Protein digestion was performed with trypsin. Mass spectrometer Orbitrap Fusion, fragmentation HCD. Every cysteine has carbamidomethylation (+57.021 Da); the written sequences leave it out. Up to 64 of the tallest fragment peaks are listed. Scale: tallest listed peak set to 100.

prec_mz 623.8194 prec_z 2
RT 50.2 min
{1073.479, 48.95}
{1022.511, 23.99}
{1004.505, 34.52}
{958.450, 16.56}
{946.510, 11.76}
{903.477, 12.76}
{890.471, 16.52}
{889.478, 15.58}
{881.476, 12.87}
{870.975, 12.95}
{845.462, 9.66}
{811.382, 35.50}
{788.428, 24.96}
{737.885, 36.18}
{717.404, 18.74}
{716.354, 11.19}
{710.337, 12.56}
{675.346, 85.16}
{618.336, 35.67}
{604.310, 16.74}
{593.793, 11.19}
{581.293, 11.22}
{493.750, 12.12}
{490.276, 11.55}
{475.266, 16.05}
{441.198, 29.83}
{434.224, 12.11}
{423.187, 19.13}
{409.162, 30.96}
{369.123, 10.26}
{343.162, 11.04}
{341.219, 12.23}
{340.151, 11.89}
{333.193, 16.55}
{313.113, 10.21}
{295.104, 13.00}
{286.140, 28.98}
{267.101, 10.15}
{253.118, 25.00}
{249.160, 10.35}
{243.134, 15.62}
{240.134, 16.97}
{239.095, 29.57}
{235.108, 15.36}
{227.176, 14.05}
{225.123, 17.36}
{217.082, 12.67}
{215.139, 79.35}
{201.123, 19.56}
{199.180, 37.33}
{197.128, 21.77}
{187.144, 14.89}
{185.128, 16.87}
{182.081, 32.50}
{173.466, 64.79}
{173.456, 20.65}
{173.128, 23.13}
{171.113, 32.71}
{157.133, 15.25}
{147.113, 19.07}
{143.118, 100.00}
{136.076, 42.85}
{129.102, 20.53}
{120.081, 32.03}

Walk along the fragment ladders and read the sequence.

Precursor record: m/z 623.8194 | charge 2+ | neutral mass 1245.624 Da.

y series, C-terminal end first, starting from the mass of water plus a proton (19.018):
y1 147.113: +128.095 = K
y2 333.193: +186.080 = W
y4 475.266: +142.073 = tentatively A + A
y5 604.310: +129.044 = E
y6 675.346: +71.036 = A
y7 788.428: +113.082 = L/I
y8 889.478: +101.050 = T
y9 1004.505: +115.027 = D
Difference between MH+ and the last y ion: 242.13 = a gap that fits E + L/I, or K + N (order open)

From these steps alone: (242.13 Da)DTLAE(142.073 Da)WK. Any L could be I.

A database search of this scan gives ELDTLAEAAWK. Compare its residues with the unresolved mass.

242.13 Da is EL, whose residues add up to 242.127.
142.073 Da is AA, whose residues add up to 142.074.
The whole peptide comes to 1245.624 Da, against 1245.624 measured.

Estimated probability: 0.99
Peak identities: 675.346 (y6+) | 215.139 (a2+) | 1004.505 (y9+) | 441.198 (b4-H2O+) | 788.428 (y7+) | 129.102 (y1-H2O+) | 147.113 (y1+) | 225.123 (b2-H2O+) | 604.310 (y5+) | 333.193 (y2+) | 475.266 (y4+) | 243.134 (b2+) | 889.478 (y8+) | 493.750 (y9-H2O++) | 340.151 (b3-H2O+) | 343.162 (internal AEAA)